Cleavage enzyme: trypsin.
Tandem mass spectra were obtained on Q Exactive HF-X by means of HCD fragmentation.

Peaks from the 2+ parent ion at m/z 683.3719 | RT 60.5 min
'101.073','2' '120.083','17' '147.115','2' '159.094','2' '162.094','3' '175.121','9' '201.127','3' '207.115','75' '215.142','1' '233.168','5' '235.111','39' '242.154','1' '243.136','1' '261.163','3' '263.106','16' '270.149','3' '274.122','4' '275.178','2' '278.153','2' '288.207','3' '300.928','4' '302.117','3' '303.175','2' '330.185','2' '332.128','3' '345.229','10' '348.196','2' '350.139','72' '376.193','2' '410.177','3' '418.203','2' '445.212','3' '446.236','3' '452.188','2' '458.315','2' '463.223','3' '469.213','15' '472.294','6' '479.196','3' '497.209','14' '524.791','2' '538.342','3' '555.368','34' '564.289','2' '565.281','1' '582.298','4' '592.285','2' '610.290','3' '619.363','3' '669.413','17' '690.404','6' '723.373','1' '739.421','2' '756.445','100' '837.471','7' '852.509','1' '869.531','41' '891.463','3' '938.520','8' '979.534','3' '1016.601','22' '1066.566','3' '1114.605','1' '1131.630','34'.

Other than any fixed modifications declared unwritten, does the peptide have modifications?
Nope.

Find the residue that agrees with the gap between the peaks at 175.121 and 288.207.
The gap equals 113.086 and corresponds to leucine or isoleucine (L/I), which has a residue mass of 113.084.

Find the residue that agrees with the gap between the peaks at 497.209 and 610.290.
Observed difference: 113.081. Matching residue: leucine or isoleucine (L/I). Residue mass: 113.084.

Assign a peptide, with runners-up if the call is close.
* SFDFISNPLGLR | near certain, 99%

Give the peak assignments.
| m/z | ion |
|---|---|
| 120.083 | imm(F) |
| 175.121 | y1 |
| 201.127 | internal IS |
| 207.115 | a2 |
| 233.168 | internal FI-28 |
| 235.111 | b2 |
| 261.163 | internal FI |
| 263.106 | internal FD |
| 288.207 | y2 |
| 330.185 | internal FIS-18 |
| 332.128 | b3-18 |
| 345.229 | y3 |
| 348.196 | internal FIS |
| 350.139 | b3 |
| 376.193 | internal DFI |
| 410.177 | internal FDF |
| 458.315 | y4 |
| 463.223 | internal DFIS |
| 469.213 | a4 |
| 479.196 | b4-18 |
| 497.209 | b4 |
| 538.342 | y5-17 |
| 555.368 | y5 |
| 582.298 | a5 |
| 592.285 | b5-18 |
| 610.290 | b5 |
| 669.413 | y6 |
| 739.421 | y7-17 |
| 756.445 | y7 |
| 852.509 | y8-17 |
| 869.531 | y8 |
| 1016.601 | y9 |
| 1114.605 | y10-17 |
| 1131.630 | y10 |

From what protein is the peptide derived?
Flp pilus assembly complex ATPase component TadA (tadA, A0A9Q3SUE4, Leuconostoc gasicomitatum), residues 64 to 75.